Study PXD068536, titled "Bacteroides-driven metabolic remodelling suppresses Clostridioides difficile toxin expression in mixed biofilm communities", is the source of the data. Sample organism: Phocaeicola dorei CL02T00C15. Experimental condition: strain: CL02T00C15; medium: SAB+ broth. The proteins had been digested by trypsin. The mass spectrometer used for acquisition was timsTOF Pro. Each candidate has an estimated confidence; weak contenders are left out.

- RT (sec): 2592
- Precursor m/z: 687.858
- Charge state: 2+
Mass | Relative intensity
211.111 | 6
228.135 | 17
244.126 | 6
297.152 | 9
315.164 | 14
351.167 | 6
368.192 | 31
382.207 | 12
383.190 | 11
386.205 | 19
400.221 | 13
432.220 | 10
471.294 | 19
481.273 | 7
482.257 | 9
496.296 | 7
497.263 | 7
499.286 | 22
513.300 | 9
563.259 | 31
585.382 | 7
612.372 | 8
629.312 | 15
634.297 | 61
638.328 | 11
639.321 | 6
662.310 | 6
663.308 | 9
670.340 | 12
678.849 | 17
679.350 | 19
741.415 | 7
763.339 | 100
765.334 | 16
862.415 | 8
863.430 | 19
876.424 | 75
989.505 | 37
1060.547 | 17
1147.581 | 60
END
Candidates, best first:
1) VQSALLEAMQER (confidence 99%)
Modifications: none
Elemental formula: C57H99N17O20S
Calculated mass: 1373.6973 Da
Explained intensity: 82%
Bond coverage: 9 of 11
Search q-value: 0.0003
Neutral mass: 1373.701 Da
Identified fragments:
763.339: y6
876.424: y7
634.297: y5
1147.581: y10
989.505: y8
563.259: y4
368.192: b4-H2O
499.286: b5
679.350: precursor-NH3++
386.205: b4
471.294: a5
1060.547: y9
678.849: precursor-H2O++
228.135: b2
629.312: y11-H2O++
315.164: b3
400.221: int. QSAL
638.328: y11++
432.220: y3
482.257: b5-NH3
297.152: b3-H2O
612.372: b6
481.273: b5-H2O
741.415: b7
211.111: b2-NH3